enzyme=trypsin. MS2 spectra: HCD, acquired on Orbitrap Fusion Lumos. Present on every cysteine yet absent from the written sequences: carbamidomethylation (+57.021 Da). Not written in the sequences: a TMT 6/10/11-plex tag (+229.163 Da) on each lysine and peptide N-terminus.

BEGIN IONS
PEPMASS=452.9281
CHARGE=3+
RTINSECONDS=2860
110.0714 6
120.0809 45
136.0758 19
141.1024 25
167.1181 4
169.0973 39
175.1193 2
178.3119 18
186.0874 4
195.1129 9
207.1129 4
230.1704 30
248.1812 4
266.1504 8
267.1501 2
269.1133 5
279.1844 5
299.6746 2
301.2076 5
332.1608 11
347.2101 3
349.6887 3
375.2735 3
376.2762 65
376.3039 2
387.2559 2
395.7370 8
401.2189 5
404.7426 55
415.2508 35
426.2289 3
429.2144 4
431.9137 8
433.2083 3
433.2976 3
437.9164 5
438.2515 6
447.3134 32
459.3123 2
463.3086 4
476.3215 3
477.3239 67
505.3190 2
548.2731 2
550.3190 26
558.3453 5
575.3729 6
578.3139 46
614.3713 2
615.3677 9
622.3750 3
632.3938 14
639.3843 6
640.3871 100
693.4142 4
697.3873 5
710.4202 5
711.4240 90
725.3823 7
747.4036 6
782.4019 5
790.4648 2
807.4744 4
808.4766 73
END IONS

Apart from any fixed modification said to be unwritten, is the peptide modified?
Modifications to report: none.

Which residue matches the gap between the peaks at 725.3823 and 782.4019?
The match is glycine (G): gap 57.0196, residue mass 57.0215.

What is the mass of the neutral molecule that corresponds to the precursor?
Subtract 1.00728 from the m/z and multiply the result by 3: 1355.762 Da.

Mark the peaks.
y1+ +K at 376.2762; y2+ +A at 447.3134; y3+ +Q at 575.3729; y4+ +G at 632.3938; b1+ +A at 301.2076; b2+ +N at 415.2508; b3+ +Y at 578.3139; b4+ +F at 725.3823; b5+ +G at 782.4019; y3-NH3+ at 558.3453; y4-NH3+ at 615.3677; a2+ at 387.2559; a3+ at 550.3190; a4+ at 697.3873; Imm-F at 120.0809; Imm-Y at 136.0758; tag ion at 230.1704

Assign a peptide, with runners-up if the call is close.
ANYFGQAK
Certainty: firm

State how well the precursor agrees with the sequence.
Error +1.6 ppm vs. calculated m/z 452.9274.

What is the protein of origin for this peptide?
Subtilisin-like protease SBT1.1 (SBTI1.1, Q84WS0), residues 241 to 248 (not unique: other genes encoding it, 2).

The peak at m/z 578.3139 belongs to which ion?
The signal at m/z 578.3139 is annotated b3+: the first 3 residues (ANY), charge 1+.